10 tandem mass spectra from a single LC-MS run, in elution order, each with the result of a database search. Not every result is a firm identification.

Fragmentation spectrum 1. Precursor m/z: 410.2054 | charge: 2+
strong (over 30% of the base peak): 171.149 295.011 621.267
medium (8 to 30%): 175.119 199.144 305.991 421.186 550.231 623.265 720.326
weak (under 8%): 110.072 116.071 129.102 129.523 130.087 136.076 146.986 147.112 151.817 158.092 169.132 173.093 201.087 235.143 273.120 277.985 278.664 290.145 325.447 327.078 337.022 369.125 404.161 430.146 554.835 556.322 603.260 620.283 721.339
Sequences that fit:
#1 VVAEMN[Deamidated]R (very strong, 99%)
Elemental formula: C33H58N10O12S | Theoretical neutral mass: 818.3956 Da | Bonds covered: 6 of 6
Annotated peaks: y1-NH3+ at 158.092, a2+ at 171.149, int AE-CO at 173.093, y1+ at 175.119, b2+ at 199.144, int AE at 201.087, y2-NH3+ at 273.120, y2+ at 290.145, y3-NH3+ at 404.161, y3+ at 421.186, y4+ at 550.231, y5-H2O+ at 603.260, y5+ at 621.267, y6+ at 720.326

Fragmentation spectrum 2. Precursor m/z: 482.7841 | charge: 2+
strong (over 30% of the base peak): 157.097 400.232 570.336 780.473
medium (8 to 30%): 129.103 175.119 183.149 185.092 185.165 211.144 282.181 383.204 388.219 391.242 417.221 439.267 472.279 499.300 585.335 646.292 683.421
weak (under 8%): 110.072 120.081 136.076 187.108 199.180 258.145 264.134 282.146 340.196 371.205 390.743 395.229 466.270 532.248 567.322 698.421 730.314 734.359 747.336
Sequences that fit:
#1 SPPLAVPAGR (very strong, 99%)
Elemental formula: C43H73N13O12 | Theoretical neutral mass: 963.5502 Da | Bonds covered: 7 of 9
Annotated peaks: a2+ at 157.097, y1+ at 175.119, int PL-CO at 183.149, b2+ at 185.092, int PL at 211.144, b3-H2O+ at 264.134, b3+ at 282.146, int PLA at 282.181, y4-NH3+ at 383.204, y8++ at 390.743, b4+ at 395.229, y4+ at 400.232, y9++ at 439.267, b5+ at 466.270, y5+ at 499.300, y6+ at 570.336, y7+ at 683.421, y8+ at 780.473

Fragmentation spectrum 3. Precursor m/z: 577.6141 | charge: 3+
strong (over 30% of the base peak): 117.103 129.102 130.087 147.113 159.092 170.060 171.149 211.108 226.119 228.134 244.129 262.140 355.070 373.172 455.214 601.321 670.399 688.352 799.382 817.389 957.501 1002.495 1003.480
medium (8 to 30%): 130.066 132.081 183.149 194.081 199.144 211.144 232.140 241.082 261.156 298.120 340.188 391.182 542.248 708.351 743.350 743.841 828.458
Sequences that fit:
#1 VQEENKWQ[Deamidated]SPLEDK (moderate, 80%)
#2 VQEEN[Deamidated]KWQSPLEDK (very weak, 15%)
Annotated peaks for the first candidate: y1-H2O+ at 129.102, y1-NH3+ at 130.087, y1+ at 147.113, immonium W at 159.092, int PL-CO at 183.149, b2-NH3+ at 211.108, int PL at 211.144, b2+ at 228.134, y2-H2O+ at 244.129, y2+ at 262.140, int PLE at 340.188, y3-H2O+ at 373.172, y3+ at 391.182, int PLED at 455.214, y5+ at 601.321, y6+ at 688.352, y12-H2O++ at 743.350, y12-NH3++ at 743.841, y7-H2O+ at 799.382, y7+ at 817.389, y8+ at 1003.480

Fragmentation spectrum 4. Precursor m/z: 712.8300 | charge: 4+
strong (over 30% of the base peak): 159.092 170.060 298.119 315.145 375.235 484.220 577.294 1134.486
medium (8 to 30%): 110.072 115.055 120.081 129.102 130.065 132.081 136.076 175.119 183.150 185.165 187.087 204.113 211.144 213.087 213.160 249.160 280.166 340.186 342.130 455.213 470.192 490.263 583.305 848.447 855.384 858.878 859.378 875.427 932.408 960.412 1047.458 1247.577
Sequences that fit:
#1 WQSPLEDKFPDEQLSSSC[Carbamidomethyl]HSDLSR (strong, 90%)
Elemental formula: C121H182N34O44S | Theoretical neutral mass: 2847.2770 Da | Bonds covered: 6 of 23
Annotated peaks: immonium H at 110.072, immonium F at 120.081, immonium W at 159.092, y1+ at 175.119, b2-NH3+ at 298.119, b2+ at 315.145, int PLE at 340.186, int PDE at 342.130, y3+ at 375.235, int PLED at 455.213, int PDEQ at 470.192, y4+ at 490.263, y5+ at 577.294, int PLEDK at 583.305, y15++ at 859.378

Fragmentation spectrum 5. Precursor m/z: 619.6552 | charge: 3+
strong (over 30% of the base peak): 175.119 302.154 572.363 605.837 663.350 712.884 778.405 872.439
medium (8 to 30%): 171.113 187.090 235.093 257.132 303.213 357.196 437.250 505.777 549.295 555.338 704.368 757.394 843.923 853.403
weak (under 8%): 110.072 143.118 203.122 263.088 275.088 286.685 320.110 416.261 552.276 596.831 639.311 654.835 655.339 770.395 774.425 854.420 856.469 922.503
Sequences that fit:
#1 LGMMVDLSHVSDAVARR (very strong, 99%)
Elemental formula: C77H133N25O24S2 | Theoretical neutral mass: 1855.9397 Da | Bonds covered: 12 of 16
Annotated peaks: immonium H at 110.072, a2+ at 143.118, b2+ at 171.113, y1+ at 175.119, int MM-CO at 235.093, int MM at 263.088, y5++ at 286.685, b3+ at 302.154, int GMM at 320.110, y8++ at 437.250, y9++ at 505.777, y10++ at 549.295, y5-NH3+ at 555.338, y5+ at 572.363, y11-H2O++ at 596.831, y11++ at 605.837, y12-NH3++ at 654.835, y12-NH3++ 13C at 655.339, y12++ at 663.350, y13-NH3++ at 704.368, y13++ at 712.884, y7-NH3+ at 757.394, y7+ at 774.425, y14++ at 778.405, y15++ at 843.923, y8-NH3+ at 856.469, y16++ at 872.439

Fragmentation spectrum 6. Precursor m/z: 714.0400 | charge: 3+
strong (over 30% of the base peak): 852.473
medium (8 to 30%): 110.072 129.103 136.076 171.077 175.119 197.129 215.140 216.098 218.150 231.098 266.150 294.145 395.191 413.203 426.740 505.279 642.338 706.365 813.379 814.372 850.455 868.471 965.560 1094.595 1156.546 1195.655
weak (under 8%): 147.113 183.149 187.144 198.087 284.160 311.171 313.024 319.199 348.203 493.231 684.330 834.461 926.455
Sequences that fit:
#1 QSLTSGQELTEIPIHWTAK as its M+1 isotope (strong, 90%)
Elemental formula: C95H151N25O31 | Theoretical neutral mass: 2138.1008 Da | Bonds covered: 10 of 18
Annotated peaks: immonium H at 110.072, y1-H2O+ at 129.103, y1+ at 147.113, int LT-CO at 187.144, int LT-H2O at 197.129, b2-H2O+ at 198.087, int LT at 215.140, b2+ at 216.098, y2+ at 218.150, int TE at 231.098, b3-H2O+ at 311.171, y3+ at 319.199, int PIH at 348.203, b4-NH3+ at 413.203, y7++ at 426.740, y4+ at 505.279, y5+ at 642.338, b7-H2O+ at 684.330, int PIHWTA at 706.365, b8-H2O+ at 813.379, y7-H2O+ at 834.461, y7+ at 852.473, b9-H2O+ at 926.455, y8+ at 965.560, y9+ at 1094.595, b11-H2O+ at 1156.546, y10+ at 1195.655

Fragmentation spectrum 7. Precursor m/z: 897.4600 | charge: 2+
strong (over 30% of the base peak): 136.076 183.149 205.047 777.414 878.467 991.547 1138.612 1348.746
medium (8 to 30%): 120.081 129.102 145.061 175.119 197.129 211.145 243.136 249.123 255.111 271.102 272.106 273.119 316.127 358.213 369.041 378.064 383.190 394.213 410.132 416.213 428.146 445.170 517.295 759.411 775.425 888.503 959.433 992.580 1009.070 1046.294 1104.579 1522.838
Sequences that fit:
#1 GDSGQPLFLTPYIEAGK as its M+1 isotope (strong, 90%)
Elemental formula: C82H125N19O26 | Theoretical neutral mass: 1791.9043 Da | Bonds covered: 6 of 16
Annotated peaks: immonium F at 120.081, y1-H2O+ at 129.102, immonium Y at 136.076, a2+ at 145.061, int PL-CO at 183.149, int PL at 211.145, int IE at 243.136, int SGQ-H2O at 255.111, int SGQ at 273.119, int PLF at 358.213, b5-NH3+ at 428.146, b5+ at 445.170, y5+ at 517.295, y7-H2O+ at 759.411, y7+ at 777.414, y8+ at 878.467, y9+ at 991.547, y10+ at 1138.612, y12+ at 1348.746

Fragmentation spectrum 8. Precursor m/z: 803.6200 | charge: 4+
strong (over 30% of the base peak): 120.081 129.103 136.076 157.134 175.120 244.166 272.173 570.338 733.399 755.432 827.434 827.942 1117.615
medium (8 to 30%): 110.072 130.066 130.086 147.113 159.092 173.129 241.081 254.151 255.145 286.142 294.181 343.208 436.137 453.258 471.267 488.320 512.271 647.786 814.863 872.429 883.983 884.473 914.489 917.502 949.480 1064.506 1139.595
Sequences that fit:
#1 HLHTHFGADYDWFFIMQDDTYVQAPR as its M+1 isotope (strong, 90%)
Elemental formula: C149H200N38O41S | Theoretical neutral mass: 3209.4454 Da | Bonds covered: 9 of 25
Annotated peaks: immonium H at 110.072, immonium F at 120.081, immonium Y at 136.076, immonium W at 159.092, y1+ at 175.120, y2-NH3+ at 255.145, y2+ at 272.173, y3+ at 343.208, y4-H2O+ at 453.258, y4+ at 471.267, y5+ at 570.338, b11++ at 647.786, y6+ at 733.399, y8+ at 949.480, y9+ at 1064.506

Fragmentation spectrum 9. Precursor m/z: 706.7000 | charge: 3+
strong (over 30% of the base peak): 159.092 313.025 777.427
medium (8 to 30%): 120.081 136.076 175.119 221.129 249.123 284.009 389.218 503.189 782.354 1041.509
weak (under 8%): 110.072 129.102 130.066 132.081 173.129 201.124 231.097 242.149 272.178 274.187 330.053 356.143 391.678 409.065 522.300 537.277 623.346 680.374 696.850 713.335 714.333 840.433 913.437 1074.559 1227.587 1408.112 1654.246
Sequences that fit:
#1 HSDYPLSLQWLPGTAYLR as its M+1 isotope (strong, 90%)
Elemental formula: C99H145N25O27 | Theoretical neutral mass: 2116.0742 Da | Bonds covered: 10 of 17
Annotated peaks: immonium H at 110.072, immonium Y at 136.076, immonium W at 159.092, int LS-CO at 173.129, y1+ at 175.119, int LS at 201.124, int LQ at 242.149, y7++ at 389.218, b7-H2O++ at 391.678, b4+ at 503.189, y4+ at 522.300, y5+ at 623.346, y6+ at 680.374, b6+ at 713.335, b6+ 13C at 714.333, y7+ at 777.427, b7-H2O+ at 782.354, b8+ at 913.437, b9+ at 1041.509, b10+ at 1227.587

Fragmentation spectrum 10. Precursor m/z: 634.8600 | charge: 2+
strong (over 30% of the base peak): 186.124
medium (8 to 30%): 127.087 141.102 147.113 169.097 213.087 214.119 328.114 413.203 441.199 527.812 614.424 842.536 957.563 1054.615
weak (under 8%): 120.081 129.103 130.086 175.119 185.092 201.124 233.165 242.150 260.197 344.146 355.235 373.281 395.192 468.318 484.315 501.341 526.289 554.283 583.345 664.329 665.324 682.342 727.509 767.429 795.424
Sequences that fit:
#1 N[Deamidated]VPDDILQLLK (strong, 95%)
#2 NVPDDILQLLK as its M+1 isotope (very weak, 5%)
Elemental formula: C57H97N13O19 | Theoretical neutral mass: 1267.7024 Da | Bonds covered: 9 of 10
Annotated peaks for the first candidate: y1-H2O+ at 129.103, y1-NH3+ at 130.086, y1+ at 147.113, y2+ at 260.197, int PDD at 328.114, int DDI at 344.146, int ILQ at 355.235, y3+ at 373.281, int PDDI at 441.199, int ILQL at 468.318, y4-NH3+ at 484.315, y4+ at 501.341, y9++ at 527.812, int PDDIL at 554.283, y5+ at 614.424, int PDDILQ at 682.342, y6+ at 727.509, y7+ at 842.536, y8+ at 957.563, y9+ at 1054.615

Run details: The sample was sourced from Homo sapiens. Digestion was done with trypsin. Fragmentation by HCD.